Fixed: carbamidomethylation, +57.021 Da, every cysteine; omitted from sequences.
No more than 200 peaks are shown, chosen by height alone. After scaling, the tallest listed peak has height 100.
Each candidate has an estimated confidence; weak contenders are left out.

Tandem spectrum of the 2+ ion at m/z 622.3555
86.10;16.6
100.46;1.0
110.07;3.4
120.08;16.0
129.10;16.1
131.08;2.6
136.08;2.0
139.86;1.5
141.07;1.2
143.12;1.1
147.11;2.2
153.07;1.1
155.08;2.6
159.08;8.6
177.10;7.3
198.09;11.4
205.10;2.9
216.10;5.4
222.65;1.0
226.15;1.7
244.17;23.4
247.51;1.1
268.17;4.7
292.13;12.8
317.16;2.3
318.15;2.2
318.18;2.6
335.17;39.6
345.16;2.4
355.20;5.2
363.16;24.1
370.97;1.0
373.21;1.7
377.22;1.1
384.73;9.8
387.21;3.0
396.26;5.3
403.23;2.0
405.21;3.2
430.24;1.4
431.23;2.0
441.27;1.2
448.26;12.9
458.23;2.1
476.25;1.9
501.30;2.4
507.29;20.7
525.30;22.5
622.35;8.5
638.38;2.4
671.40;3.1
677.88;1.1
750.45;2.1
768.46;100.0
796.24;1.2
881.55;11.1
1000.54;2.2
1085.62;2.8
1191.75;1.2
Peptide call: ASGFLPGIKEPK 0.99
Mods: none; Formula: C58H94N14O16; Error: -0.6 ppm; Matched intensity: 88%; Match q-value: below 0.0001; Precursor neutral mass: 1242.696 Da; Order taken from the database: A1-S2, G7-I8
Fragment assignments: imm. L/I (86.10) | imm. F (120.08) | y1-18 (129.10) | a2 (131.08) | b2-18 (141.07) | y1 (147.11) | internal PG (155.08) | b2 (159.08) | internal GF-28 (177.10) | b3-18 (198.09) | internal GF (205.10) | b3 (216.10) | y2-18 (226.15) | y2 (244.17) | internal LPG (268.17) | internal SGF (292.13) | internal GFL (318.18) | a4 (335.17) | b4-18 (345.16) | y3-18 (355.20) | b4 (363.16) | y3 (373.21) | y7^2 (384.73) | internal PGIK (396.26) | internal SGFL (405.21) | y8^2 (441.27) | a5 (448.26) | b5-18 (458.23) | b5 (476.25) | y4 (501.30) | internal PGIKE (525.30) | p^2 (622.35) | y6 (671.40) | y7-18 (750.45) | y7 (768.46) | y8 (881.55) | b10 (1000.54) | y10 (1085.62)

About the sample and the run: This one is from Nitrososphaera viennensis EN76. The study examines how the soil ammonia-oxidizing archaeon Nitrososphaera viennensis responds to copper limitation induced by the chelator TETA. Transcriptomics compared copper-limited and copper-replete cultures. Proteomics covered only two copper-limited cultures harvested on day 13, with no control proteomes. Conditions of this sample: strain: EN76; material: cells; treatment: copper limitation (TETA chelator); time: 13 days; extract: TRIzol protein extract. Digestion: trypsin. What were the spectra measured on? Q Exactive Plus. These are deconvoluted peaks, so an ion of higher charge, the precursor included, can appear at its 1+ m/z.